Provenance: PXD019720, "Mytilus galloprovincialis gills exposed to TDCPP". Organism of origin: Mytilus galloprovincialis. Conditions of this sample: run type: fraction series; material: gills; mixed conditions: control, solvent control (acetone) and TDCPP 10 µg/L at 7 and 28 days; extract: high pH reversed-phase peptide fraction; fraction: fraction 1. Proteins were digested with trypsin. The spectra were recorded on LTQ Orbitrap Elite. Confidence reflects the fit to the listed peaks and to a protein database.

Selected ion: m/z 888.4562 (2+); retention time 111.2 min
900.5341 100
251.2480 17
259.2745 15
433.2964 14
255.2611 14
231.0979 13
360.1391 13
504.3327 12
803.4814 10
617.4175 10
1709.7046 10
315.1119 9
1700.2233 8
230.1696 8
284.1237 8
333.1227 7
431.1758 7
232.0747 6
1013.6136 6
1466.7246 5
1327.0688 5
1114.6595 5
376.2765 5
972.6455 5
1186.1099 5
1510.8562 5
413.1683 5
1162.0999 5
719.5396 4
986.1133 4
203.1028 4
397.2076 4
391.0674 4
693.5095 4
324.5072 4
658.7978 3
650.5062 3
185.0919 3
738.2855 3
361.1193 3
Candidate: TEEAC[+57.0215]ATLPGELAGK[+229.1629]
Match confidence: very strong
Not ruled out: none close
Calculated mass: 1774.8974 Da; Mass error: +0.2 ppm; Backbone bonds with an ion: 11 of 14; Order not shown by the fragments: T1-E2, C5-A6, G10-E11
Fragment assignments:
mz,ion
376.28,y1 +K[+229.1629]
433.30,y2 +G
504.33,y3 +A
617.42,y4 +L
803.48,y6 +GE
900.53,y7 +P
1013.61,y8 +L
1114.66,y9 +T
231.10,b2 +TE
360.14,b3 +E
431.18,b4 +A
413.17,b4-H2O
203.10,a2
232.07,internal AC[+57.0215]
284.12,internal PGE
315.11,internal C[+57.0215]AT-H2O
333.12,internal C[+57.0215]AT
361.12,internal EAC[+57.0215]
397.21,internal LPGE
230.17,cleaved tag